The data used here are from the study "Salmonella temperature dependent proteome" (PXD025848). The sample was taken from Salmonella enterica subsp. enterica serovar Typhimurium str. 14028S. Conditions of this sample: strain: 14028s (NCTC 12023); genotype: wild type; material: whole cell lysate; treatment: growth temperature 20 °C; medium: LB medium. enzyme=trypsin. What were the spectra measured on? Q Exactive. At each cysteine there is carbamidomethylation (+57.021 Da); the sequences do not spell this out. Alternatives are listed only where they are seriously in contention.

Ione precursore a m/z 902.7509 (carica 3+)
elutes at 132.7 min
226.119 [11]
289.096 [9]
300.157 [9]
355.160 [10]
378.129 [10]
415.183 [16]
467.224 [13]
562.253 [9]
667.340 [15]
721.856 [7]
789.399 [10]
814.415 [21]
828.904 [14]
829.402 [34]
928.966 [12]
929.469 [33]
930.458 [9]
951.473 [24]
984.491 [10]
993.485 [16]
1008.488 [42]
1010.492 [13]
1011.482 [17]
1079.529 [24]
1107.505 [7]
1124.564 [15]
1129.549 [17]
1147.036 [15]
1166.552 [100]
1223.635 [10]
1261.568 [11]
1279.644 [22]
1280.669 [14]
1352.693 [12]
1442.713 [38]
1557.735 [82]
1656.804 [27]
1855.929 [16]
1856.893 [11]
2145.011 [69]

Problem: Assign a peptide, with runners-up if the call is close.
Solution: ALDDFCQSLVDYLSAGHFSIYER, probability 90%

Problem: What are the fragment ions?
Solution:
ion	m/z
internal CQ	289.096
b3	300.157
internal DDF	378.129
b4	415.183
y3	467.224
b5	562.253
y5	667.340
y12^2	721.856
y6	814.415
y14^2	828.904
y16^2	928.966
y7	951.473
y17-17^2	984.491
y8	1008.488
y9	1079.529
y10	1166.552
y21^2	1261.568
y11	1279.644
y12	1442.713
y13	1557.735
y14	1656.804
y16	1856.893
y18	2145.011

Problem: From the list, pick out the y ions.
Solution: y3, y5, y6, y7, y8, y9, y10, y11, y12, y13, y14, y16, y18 and y21.